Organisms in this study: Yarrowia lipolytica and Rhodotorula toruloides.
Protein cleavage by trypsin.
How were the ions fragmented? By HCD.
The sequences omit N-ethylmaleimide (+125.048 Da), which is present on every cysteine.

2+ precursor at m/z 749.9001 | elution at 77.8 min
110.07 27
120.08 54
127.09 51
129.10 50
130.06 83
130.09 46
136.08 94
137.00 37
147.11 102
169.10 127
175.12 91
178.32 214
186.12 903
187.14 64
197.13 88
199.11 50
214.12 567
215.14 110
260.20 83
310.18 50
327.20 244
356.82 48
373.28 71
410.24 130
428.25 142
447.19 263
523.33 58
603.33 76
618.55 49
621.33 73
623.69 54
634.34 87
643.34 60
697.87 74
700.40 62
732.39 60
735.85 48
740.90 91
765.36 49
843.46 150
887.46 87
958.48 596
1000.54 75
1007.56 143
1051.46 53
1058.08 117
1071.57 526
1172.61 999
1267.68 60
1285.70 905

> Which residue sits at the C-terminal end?
The residue is lysine (K).

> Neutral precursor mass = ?
1497.786 Da, from (m/z − 1.00728) × 2.

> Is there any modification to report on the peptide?
No modifications to list.

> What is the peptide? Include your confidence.
* NVLTIDCNQLIK - 99%

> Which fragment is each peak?
y1-H2O: 129.10
y1-NH3: 130.09
y1: 147.11
a2: 186.12
LT-CO internal: 187.14
LT-H2O internal: 197.13
b2: 214.12
LT internal: 215.14
y2: 260.20
b3-NH3: 310.18
b3: 327.20
y3: 373.28
b4-H2O: 410.24
b4: 428.25
b5-H2O: 523.33
y10-H2O++: 634.34
y10++: 643.34
prec-H2O++: 740.90
y7: 958.48
y8: 1071.57
y9: 1172.61
y10-H2O: 1267.68
y10: 1285.70

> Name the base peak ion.
The ion at m/z 1172.61 is y9, corresponding to the last 9 residues (TIDCNQLIK), charge 1+.

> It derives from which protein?
Mitochondrial escape protein 2 (FGENESH: predicted gene_4.71, A0A0K3C9K6, Rhodotorula toruloides), residues 1775 to 1786 (shared; other genes: 3).

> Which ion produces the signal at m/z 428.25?
You are looking at b4 at m/z 428.25, which corresponds to the first 4 residues (NVLT), charge 1+.

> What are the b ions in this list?
b2, b3 and b4.